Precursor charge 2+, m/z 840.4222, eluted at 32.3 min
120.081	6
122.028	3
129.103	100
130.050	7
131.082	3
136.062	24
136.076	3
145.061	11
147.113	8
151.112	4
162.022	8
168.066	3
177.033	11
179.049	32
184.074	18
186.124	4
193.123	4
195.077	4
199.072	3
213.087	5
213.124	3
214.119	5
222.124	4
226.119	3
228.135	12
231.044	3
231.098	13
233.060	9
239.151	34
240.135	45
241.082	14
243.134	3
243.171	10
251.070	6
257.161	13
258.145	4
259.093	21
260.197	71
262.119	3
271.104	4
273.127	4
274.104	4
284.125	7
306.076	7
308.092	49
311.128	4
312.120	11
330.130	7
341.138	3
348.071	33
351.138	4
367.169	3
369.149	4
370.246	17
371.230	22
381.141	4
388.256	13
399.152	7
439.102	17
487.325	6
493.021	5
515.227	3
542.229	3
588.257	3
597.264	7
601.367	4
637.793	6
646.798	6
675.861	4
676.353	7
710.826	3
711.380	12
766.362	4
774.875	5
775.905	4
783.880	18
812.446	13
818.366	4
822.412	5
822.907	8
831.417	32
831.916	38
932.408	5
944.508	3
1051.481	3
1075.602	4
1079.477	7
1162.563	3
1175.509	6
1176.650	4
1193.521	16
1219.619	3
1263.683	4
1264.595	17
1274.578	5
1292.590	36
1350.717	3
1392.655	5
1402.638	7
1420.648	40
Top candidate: EEASSTGRNFNVQKI
ID confidence: very high
Mods: none
Formula: C70H114N22O26
Monoisotopic mass: 1678.8275 Da
Bond coverage: 13 of 14
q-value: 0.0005
Protein match: Major urinary protein 15 (Mup15, A9R9W0)
Position in protein: 19-33
Stretches of unproven order: G7-R8
Labelled peaks: [(260.20, "y2"), (1420.65, "b13"), (831.92, "parent-NH3²⁺"), (1292.59, "b12"), (831.42, "parent-H2O²⁺"), (371.23, "y3-NH3"), (259.09, "b2"), (370.25, "y3-H2O"), (1264.60, "a12"), (1193.52, "b11"), (241.08, "b2-H2O"), (231.10, "a2"), (257.16, "int(QK)"), (388.26, "y3"), (228.14, "int(VQ)"), (711.38, "y13²⁺"), (312.12, "b3-H2O"), (243.17, "y2-NH3"), (597.26, "b11²⁺"), (1079.48, "b10"), (330.13, "b3"), (399.15, "b4-H2O"), (1402.64, "b13-H2O"), (646.80, "b12²⁺"), (637.79, "b12-H2O²⁺"), (487.33, "y4"), (1175.51, "b11-H2O"), (120.08, "immonium F"), (774.88, "b14²⁺"), (932.41, "b9"), (1392.66, "a13"), (1274.58, "b12-H2O"), (214.12, "int(NV)"), (1075.60, "y9"), (818.37, "b8"), (766.36, "b14-NH3²⁺"), (675.86, "y12²⁺"), (775.91, "y14²⁺"), (1263.68, "y11"), (601.37, "y5"), (186.12, "int(NV-CO)"), (1176.65, "y10"), (1350.72, "y12"), (262.12, "int(NF)"), (588.26, "b11-H2O²⁺"), (1051.48, "a10"), (710.83, "b13²⁺")]

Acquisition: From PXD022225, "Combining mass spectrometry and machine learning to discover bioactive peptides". Sample: Mus musculus. Conditions of this sample: material: liver; strain: C57BL/KS; genotype: Lepr db/+; health: lean control; time: age 15 weeks. Enzyme field: none; sample not digested. MS2 fragmentation method: HCD.